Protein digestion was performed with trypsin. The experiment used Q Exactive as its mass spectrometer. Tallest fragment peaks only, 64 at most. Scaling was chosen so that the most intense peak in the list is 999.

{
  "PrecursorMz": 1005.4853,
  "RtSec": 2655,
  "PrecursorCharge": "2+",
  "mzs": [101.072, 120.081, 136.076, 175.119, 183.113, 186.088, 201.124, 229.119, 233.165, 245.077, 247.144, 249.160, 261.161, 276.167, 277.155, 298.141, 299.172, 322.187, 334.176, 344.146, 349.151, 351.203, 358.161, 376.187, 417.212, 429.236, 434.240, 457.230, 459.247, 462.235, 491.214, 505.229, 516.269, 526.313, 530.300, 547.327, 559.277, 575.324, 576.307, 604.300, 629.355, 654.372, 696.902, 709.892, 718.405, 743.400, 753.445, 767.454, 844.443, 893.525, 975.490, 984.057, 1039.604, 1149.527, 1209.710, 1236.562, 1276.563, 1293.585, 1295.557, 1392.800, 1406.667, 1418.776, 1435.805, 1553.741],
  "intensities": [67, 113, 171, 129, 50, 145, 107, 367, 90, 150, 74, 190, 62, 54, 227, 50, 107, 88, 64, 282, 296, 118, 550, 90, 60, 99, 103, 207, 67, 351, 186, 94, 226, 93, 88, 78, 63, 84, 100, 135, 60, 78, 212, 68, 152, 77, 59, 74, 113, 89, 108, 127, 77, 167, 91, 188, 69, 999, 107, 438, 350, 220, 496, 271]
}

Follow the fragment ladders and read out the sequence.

Precursor neutral mass is 2008.956 Da (m/z 1005.4853, charge state 2+).

y ladder (C-terminus first), start = water + proton (19.018):
y1 175.119: +156.101 = R
y2 322.187: +147.068 = F
y3 459.247: +137.060 = H
y4 516.269: +57.022 = G
y5 629.355: +113.086 = L/I
y6 743.400: +114.045 = N
y7 844.443: +101.043 = T
y8 975.490: +131.047 = M
y9 1149.527: +174.037 = C(+71.04)
y10 1236.562: +87.035 = S
y11 1293.585: +57.023 = G
y12 1406.667: +113.082 = L/I
y13 1553.741: +147.074 = F
Remaining mass between the last y ion and MH+: 456.22 = a gap of unknown composition

The b series goes from the N-terminus, and its starting value is a proton (1.007):
b2 229.119: +228.112 = a gap that could be D + L/I, or E + V, or M + P
b3 358.161: +129.042 = E
b4 457.230: +99.069 = V
b5 604.300: +147.070 = F

Partial sequence: <228.112>EVFLGSC(+71.04)MTNLGHFR. Any L could be I.

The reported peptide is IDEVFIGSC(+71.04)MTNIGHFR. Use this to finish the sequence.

ID accounts for the 228.112 gap (calc. 228.111).
The whole peptide comes to 2008.950 Da, against 2008.956 measured.

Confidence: 99%
Peak annotations:
| m/z | ion |
|---|---|
| 120.081 | imm F |
| 175.119 | y1 |
| 201.124 | a2 |
| 229.119 | b2 |
| 233.165 | internal-FI-28 |
| 245.077 | internal-DE |
| 247.144 | internal-VF |
| 261.161 | internal-FI |
| 322.187 | y2 |
| 344.146 | internal-DEV |
| 358.161 | b3 |
| 376.187 | internal-EVF |
| 429.236 | a4 |
| 457.230 | b4 |
| 459.247 | y3 |
| 491.214 | internal-DEVF |
| 516.269 | y4 |
| 576.307 | a5 |
| 604.300 | b5 |
| 629.355 | y5 |
| 743.400 | y6 |
| 844.443 | y7 |
| 975.490 | y8 |
| 1149.527 | y9 |
| 1236.562 | y10 |
| 1276.563 | y11-17 |
| 1293.585 | y11 |
| 1406.667 | y12 |
| 1553.741 | y13 |